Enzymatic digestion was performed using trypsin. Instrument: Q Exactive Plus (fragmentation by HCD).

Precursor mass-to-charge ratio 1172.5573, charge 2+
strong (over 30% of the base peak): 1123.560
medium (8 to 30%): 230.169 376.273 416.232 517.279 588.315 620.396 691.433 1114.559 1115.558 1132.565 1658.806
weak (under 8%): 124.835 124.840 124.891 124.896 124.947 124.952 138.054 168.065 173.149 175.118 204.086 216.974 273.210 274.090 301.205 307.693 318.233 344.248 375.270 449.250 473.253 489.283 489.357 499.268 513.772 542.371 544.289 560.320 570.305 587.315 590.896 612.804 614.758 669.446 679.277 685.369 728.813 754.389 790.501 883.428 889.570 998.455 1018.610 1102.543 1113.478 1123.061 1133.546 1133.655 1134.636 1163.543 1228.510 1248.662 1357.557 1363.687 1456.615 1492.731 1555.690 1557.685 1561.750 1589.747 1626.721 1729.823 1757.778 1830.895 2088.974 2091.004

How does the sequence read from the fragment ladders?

Charge 2+ and m/z 1172.5573 put the neutral mass of the precursor at 2343.100 Da.

Stepping through the y ions from the C-terminus, beginning from water plus a proton (19.018):
y1 376.273: +357.255 = K(+229.16)
y2 489.357: +113.084 = L/I
y3 620.396: +131.039 = M
y4 691.433: +71.037 = A
y5 790.501: +99.068 = V
y6 889.570: +99.069 = V
y7 1018.610: +129.040 = E
y9 1248.662: +230.052 = a mass that would fit D + D
y10 1363.687: +115.025 = D
y11 1492.731: +129.044 = E
Beyond the last y ion, up to the whole peptide (MH+): 851.38 = an unassigned stretch

b ladder, read from the N-terminal end, beginning with a proton (1.007):
b1 301.205: +300.198 = A with the terminal +229.16
b2 416.232: +115.027 = D
b3 517.279: +101.047 = T
b4 588.315: +71.036 = A
b5 685.369: +97.054 = P

Between the cleavages of b 685.369 and y 1492.731, by the precursor mass: 167.01 = S(+79.97)

Partial sequence: [TMT6plex]-ADTAPS[Phospho]ED<gap 230.052>EVVAMLK[TMT6plex]. L stands for leucine or isoleucine, which have the same mass.

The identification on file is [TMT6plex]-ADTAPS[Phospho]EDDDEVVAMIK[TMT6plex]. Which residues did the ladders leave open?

230.052 = DD (calculated 230.054)
Total: 2343.096 Da calculated, 2343.100 Da from the precursor.

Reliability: 0.99
Fragment matches: precursor-H3PO4(2+) = 1123.560, b4 = 588.315, b2 = 416.232, y1 = 376.273, b3 = 517.279, tag ion = 230.169, y4 = 691.433, y13-H3PO4 = 1658.806, y3 = 620.396, y2 = 489.357, a4 = 560.320, y5 = 790.501, b1 = 301.205, y7 = 1018.610, y9 = 1248.662, b4-H2O = 570.305, b8-H3PO4 = 998.455, b10-H3PO4 = 1228.510, b6-H3PO4 = 754.389, b9-H3PO4 = 1113.478, a1 = 273.210, y6 = 889.570, b13-H3PO4 = 1555.690, precursor-H2O(2+) = 1163.543, a3 = 489.283, y15-H3PO4 = 1830.895, b11-H3PO4 = 1357.557, b14-H3PO4 = 1626.721, b7-H3PO4 = 883.428, b15-H3PO4 = 1757.778, b12-H3PO4 = 1456.615, y12-H3PO4 = 1561.750, b3-H2O = 499.268, y10 = 1363.687, y11 = 1492.731, b5 = 685.369